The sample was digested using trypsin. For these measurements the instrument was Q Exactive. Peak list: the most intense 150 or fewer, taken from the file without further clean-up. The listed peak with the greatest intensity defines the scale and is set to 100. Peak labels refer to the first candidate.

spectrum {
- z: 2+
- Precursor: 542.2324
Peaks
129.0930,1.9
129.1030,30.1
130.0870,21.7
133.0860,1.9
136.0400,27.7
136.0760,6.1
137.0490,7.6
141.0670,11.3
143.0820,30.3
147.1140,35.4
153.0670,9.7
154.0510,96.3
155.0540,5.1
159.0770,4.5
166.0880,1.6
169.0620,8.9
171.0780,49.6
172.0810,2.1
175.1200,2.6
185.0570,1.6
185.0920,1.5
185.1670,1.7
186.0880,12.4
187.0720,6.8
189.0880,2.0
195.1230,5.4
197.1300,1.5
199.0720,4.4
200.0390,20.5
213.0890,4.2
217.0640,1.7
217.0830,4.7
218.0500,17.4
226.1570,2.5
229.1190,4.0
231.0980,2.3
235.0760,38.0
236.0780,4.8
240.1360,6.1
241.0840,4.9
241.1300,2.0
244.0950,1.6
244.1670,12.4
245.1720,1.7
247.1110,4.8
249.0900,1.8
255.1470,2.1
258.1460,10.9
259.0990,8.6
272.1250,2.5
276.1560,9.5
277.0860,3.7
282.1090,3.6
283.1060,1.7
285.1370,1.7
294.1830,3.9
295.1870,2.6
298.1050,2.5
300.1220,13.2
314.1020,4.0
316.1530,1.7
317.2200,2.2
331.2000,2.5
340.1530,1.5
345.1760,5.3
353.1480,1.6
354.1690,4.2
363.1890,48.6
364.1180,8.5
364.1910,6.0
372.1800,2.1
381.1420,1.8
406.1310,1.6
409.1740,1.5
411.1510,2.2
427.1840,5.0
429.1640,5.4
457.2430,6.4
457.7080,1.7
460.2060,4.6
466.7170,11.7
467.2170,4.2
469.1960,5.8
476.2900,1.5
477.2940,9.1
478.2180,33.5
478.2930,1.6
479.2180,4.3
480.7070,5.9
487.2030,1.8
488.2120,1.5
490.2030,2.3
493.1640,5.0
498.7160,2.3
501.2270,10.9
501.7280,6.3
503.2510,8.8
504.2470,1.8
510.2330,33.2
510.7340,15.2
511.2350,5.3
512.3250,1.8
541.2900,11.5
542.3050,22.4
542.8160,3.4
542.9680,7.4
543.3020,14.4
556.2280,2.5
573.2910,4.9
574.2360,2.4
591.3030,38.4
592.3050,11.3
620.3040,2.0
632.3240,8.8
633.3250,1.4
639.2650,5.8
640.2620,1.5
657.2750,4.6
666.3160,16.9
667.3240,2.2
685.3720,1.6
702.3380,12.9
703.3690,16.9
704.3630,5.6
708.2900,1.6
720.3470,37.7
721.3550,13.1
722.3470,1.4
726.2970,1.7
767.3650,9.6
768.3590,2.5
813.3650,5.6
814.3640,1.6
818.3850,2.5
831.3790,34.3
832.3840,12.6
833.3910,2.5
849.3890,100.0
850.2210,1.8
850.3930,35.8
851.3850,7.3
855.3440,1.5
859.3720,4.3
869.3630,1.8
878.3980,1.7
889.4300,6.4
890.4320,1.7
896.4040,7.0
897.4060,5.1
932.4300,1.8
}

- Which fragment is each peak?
  y1 +K (147.1140), y2 +E (276.1560), y3 +S (363.1890), y4 +D (478.2180), y5 +L (591.3030), y6 +E (720.3470), y7 +E (849.3890), y8++ +M(ox) (498.7160), b2 +SM(ox) (235.0760), b3 +E (364.1180), b4 +E (493.1640), y1-H2O (129.1030), y1-NH3 (130.0870), y2-H2O (258.1460), y3-H2O (345.1760), y4-H2O (460.2060), y4-NH3++ (231.0980), y5-H2O (573.2910), y6-H2O (702.3380), y7-H2O (831.3790), y8-CH4SO (932.4300), y8-CH4SO++ (466.7170), y8-NH3++ (490.2030), b2-CH4SO (171.0780), b2-H2O (217.0640), b3-CH4SO (300.1220), b4-CH4SO (429.1640), b6-CH4SO (657.2750), precursor-CH4SO++ (510.2330), internal LDS (316.1530), internal EEL-H2O (354.1690), internal EEL (372.1800), internal M(ox)EE (406.1310), internal EELD (487.2030), b2-CH4SO iso1 (172.0810), b2 iso1 (236.0780), y3 iso1 (364.1910), y8-CH4SO++ iso1 (467.2170), y4 iso1 (479.2180), precursor-CH4SO++ iso1 (510.7340), precursor-CH4SO++ iso2 (511.2350), y5 iso1 (592.3050), y6 iso1 (721.3550), y7-H2O iso1 (832.3840), y7-H2O iso2 (833.3910), y7 iso1 (850.3930)

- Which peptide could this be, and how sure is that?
  1) SM(ox)EELDSEK [firm]

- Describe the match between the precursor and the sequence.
  That is an error of +6.0 ppm, since the calculated m/z is 542.2292.